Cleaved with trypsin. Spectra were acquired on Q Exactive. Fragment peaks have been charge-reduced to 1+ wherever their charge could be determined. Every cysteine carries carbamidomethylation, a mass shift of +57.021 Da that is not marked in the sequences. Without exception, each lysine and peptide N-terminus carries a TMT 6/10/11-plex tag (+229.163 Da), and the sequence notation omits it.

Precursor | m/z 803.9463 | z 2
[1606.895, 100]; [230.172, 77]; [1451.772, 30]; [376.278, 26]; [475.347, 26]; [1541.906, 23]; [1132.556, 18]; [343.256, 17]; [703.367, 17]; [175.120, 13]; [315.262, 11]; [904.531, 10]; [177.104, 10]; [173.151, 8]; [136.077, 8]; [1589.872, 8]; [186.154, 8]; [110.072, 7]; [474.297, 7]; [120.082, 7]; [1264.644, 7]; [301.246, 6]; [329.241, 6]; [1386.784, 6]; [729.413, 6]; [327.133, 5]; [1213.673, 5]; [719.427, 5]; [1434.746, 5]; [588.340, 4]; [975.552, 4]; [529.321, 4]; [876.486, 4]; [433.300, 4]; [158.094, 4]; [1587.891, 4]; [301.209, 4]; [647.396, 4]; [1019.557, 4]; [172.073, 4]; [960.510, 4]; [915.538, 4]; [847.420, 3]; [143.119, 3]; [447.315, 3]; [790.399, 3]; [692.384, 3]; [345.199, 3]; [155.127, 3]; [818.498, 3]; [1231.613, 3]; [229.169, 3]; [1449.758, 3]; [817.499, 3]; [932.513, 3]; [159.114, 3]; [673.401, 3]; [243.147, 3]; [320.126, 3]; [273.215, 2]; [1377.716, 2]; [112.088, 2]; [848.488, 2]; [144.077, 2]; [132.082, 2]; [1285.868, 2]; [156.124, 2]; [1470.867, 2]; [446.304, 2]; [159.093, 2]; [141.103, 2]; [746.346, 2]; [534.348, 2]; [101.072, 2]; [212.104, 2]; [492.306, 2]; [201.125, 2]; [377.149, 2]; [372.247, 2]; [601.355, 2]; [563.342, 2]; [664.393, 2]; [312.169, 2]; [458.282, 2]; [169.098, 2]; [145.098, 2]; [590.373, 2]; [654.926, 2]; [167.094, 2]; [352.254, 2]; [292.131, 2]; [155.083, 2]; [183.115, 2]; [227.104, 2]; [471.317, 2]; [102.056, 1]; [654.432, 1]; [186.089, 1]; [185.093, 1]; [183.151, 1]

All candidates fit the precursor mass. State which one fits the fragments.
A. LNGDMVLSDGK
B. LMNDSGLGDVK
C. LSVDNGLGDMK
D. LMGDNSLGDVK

B, i.e. LMNDSGLGDVK. The matched b and y ions number 5 for A, 17 for B, 4 for C and 11 for D.

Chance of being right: 99%
Identified fragments:
tag ion: 230.172
a1: 315.262
b1: 343.256
y1: 376.278
a2: 446.304
b2: 474.297
y2: 475.347
b3: 588.340
y3: 590.373
y4: 647.396
b4: 703.367
b5: 790.399
y6: 817.499
b6: 847.420
y7: 904.531
a7: 932.513
b7: 960.510
y8: 1019.557
b9: 1132.556
b10: 1231.613
y10: 1264.644
prec: 1606.895